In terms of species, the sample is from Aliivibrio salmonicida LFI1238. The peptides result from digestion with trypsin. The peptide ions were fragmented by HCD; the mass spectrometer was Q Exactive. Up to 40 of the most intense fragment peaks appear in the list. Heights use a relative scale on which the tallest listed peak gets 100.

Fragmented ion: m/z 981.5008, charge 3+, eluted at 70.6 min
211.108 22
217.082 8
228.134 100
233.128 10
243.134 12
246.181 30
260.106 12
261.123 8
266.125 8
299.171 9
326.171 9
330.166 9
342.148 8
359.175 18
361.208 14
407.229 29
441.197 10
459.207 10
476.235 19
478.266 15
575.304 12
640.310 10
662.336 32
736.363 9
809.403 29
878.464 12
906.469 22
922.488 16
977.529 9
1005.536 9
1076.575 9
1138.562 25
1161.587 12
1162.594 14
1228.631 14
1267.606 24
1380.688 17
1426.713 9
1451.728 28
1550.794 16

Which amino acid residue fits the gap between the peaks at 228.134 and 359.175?
For a gap of 131.041, the match is methionine (M), with residue mass 131.040.

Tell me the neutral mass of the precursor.
With 1.00728 as the proton mass, (m/z − 1.00728) × 3 = 2941.481 Da.

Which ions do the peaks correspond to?
y_2 +VK 246.181, y_3 +D 361.208, y_4 +D 476.235, y_5 +V 575.304, y_6 +S 662.336, y_7 +F 809.403, y_8 +L 922.488, y_10 +SE 1138.562, y_11 +E 1267.606, y_12 +I 1380.688, y_13 +A 1451.728, y_14 +V 1550.794, y_22²⁺ 1228.631, b_2 +LN 228.134, b_3 +M 359.175, y_4-NH3 459.207, b_2-NH3 211.108, b_3-NH3 342.148, b_6-NH3 640.310, internal ES 217.082, internal LE 243.134, internal MQ 260.106, internal HQ 266.125, internal QGL 299.171, internal IES 330.166

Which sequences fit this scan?
LNMQGLLEDLHQVAIESELFSVDDVK - 0.99

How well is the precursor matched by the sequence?
The calculated m/z comes out at 981.4987, for an error of +2.1 ppm.

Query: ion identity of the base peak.
Identity of m/z 228.134: b_2 - the first 2 residues (LN), charge 1+.

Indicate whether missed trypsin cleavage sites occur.
Zero missed sites.

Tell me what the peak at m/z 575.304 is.
The ion y_5 gives the peak at m/z 575.304; it corresponds to the last 5 residues (VDDVK), charge 1+.